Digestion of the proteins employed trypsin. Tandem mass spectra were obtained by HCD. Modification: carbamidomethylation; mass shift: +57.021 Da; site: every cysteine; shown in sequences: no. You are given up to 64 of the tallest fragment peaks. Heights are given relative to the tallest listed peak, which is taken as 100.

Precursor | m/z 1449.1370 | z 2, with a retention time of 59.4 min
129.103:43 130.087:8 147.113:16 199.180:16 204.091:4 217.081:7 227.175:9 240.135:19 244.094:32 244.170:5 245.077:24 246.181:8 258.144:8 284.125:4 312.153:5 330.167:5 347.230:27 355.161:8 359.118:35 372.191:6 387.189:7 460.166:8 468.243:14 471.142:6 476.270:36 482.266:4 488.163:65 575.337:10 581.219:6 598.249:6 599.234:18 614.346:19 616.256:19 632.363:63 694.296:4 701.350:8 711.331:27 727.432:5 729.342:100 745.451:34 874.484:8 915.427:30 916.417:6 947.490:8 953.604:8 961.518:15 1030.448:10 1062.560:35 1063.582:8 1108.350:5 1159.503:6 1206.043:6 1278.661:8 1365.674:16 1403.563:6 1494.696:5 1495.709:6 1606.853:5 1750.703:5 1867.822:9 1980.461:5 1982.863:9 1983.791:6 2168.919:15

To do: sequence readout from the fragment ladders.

Charge 2+ and m/z 1449.1370 put the neutral mass of the precursor at 2896.259 Da.

Starting from water plus a proton (19.018), the y series reads from the C-terminus:
y1 147.113: +128.095 = K
y2 246.181: +99.068 = V
y3 347.230: +101.049 = T
y4 476.270: +129.040 = E
y5 575.337: +99.067 = V
y6 632.363: +57.026 = G
y7 745.451: +113.088 = L/I
y8 874.484: +129.033 = E
y9 961.518: +87.034 = S
y10 1062.560: +101.042 = T
y(n) 1365.674: +303.114 = a gap that this step does not resolve
y(n) 1867.822: +502.148 = a gap that this step does not resolve
y(n) 1982.863: +115.041 = D
End of the y ladder to MH+: 914.40 = a gap that this step does not resolve

b ladder, starting at 1.007 for a proton, read from the N-terminus:
b2 245.077: +244.070 = a gap consistent with D + E, or M(+15.99) + P
b3 359.118: +114.041 = N
b4 488.163: +129.045 = E
b5 616.256: +128.093 = K
b6 729.342: +113.086 = L/I
b7 915.427: +186.085 = W
b8 1030.448: +115.021 = D
b9 1159.503: +129.055 = E
b11 1403.563: +244.060 = a gap consistent with D + E

Given the precursor mass, the b ion at 1403.563 and the y ion at 1365.674 break bonds that are 129.04 apart: E

Partial sequence: [244.070]NEKLWDE[244.060]E[303.114]TSELGVETVK. L is written for L/I.

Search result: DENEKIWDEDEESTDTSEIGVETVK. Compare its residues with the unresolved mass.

DE weighs 244.070, for the gap of 244.070.
DE weighs 244.070, for the gap of 244.060.
STD weighs 303.107, for the gap of 303.114.
Its calculated mass is 2896.262 Da, and the precursor gives 2896.259.

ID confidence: high
Explained peaks: b6 729.342, b4 488.163, y6 632.363, y1-H2O 129.103, y4 476.270, b3 359.118, y10 1062.560, y7 745.451, internal EN 244.094, b7 915.427, b6-H2O 711.331, y3 347.230, b2 245.077, b5 616.256, internal EK-H2O 240.135, y6-H2O 614.346, b5-NH3 599.234, y13 1365.674, y1 147.113, y19 2168.919, y9 961.518, b8 1030.448, y5 575.337, y18 1982.863, y17 1867.822, a4 460.166, a6 701.350, y12 1278.661, internal EK 258.144, y1-NH3 130.087, y2 246.181, y8 874.484, a2 217.081, internal SEIG 387.189, b11 1403.563, b9 1159.503, y14+i 1495.709, b5-H2O 598.249, b4-NH3 471.142, y7-H2O 727.432, y14 1494.696, internal SEI-H2O 312.153, internal SEI 330.167